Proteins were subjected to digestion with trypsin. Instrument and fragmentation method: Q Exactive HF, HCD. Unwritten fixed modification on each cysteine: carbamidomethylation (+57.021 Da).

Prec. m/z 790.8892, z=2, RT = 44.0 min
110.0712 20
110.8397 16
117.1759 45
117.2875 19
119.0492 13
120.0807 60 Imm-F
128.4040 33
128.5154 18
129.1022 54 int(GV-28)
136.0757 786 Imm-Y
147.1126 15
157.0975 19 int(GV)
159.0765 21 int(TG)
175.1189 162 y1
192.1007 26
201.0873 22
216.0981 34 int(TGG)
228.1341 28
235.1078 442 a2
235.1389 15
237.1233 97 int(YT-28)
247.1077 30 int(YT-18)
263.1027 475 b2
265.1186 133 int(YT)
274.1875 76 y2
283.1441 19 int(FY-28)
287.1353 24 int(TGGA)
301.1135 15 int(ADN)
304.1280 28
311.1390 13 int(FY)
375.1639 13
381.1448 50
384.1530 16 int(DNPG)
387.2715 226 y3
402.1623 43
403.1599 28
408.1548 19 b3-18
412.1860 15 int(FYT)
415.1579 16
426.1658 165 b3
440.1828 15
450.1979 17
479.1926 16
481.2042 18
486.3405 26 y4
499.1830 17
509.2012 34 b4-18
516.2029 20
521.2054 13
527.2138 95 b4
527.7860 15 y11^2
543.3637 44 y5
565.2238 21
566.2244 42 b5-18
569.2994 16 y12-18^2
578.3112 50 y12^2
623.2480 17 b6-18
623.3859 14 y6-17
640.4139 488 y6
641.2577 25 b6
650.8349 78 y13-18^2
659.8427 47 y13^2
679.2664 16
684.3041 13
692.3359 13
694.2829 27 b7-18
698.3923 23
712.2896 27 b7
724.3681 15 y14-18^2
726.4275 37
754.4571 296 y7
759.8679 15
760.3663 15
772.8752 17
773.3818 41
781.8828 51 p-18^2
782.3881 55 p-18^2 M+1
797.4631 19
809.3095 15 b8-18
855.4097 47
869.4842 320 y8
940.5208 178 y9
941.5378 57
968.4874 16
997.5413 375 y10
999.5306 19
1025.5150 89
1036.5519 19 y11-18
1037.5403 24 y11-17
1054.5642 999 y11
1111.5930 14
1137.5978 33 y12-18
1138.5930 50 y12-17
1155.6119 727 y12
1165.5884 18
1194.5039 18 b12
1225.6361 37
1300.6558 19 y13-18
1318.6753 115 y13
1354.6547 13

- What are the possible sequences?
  {"DFYTGGADNPGVLVR": "near certain"}

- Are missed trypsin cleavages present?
  Missed cleavages: none.

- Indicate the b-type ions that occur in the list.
  b2, b3, b4, b6, b7 and b12.